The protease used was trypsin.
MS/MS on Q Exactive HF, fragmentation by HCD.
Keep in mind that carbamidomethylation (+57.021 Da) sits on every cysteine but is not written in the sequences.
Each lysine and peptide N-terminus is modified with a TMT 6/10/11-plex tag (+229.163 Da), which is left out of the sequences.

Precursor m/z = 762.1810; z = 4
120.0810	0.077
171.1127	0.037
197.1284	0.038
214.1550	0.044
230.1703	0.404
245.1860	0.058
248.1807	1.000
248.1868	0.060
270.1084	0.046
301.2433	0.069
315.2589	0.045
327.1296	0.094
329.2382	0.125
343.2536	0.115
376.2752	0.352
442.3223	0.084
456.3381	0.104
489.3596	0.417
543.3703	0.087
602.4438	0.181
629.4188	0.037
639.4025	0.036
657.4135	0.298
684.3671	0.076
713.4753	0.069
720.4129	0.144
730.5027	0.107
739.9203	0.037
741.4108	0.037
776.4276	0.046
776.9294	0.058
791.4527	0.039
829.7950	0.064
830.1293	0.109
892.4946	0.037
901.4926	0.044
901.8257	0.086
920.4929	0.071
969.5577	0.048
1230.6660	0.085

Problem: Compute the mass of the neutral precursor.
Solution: By the relation M = (m/z − 1.00728) × 4, M is 3044.695 Da.

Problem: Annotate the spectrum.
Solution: 489.3596 = y2, 230.1703 = tag ion, 376.2752 = y1, 657.4135 = b4, 602.4438 = y3, 343.2536 = b1, 730.5027 = y4, 456.3381 = b2, 327.1296 = internal GPGD, 543.3703 = b3, 1230.6660 = b9, 120.0810 = imm. F, 684.3671 = b10^2, 713.4753 = y4-NH3, 245.1860 = y2^2, 776.9294 = b12^2 M+1, 969.5577 = b7, 270.1084 = internal PGD, 776.4276 = b12^2, 315.2589 = a1, 171.1127 = internal GI, 629.4188 = a4, 639.4025 = b4-H2O

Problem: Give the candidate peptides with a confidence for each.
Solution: LISNPTNFNHIAHMGPGDGIQILK (0.90)

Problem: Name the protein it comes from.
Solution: Serine/threonine-protein kinase MRCK alpha (Cdc42bpa, Q3UU96), residues 1557 to 1580.

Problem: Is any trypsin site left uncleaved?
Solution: It has none.

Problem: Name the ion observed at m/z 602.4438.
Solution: It is y3 at m/z 602.4438: the last 3 residues (ILK), charge 1+.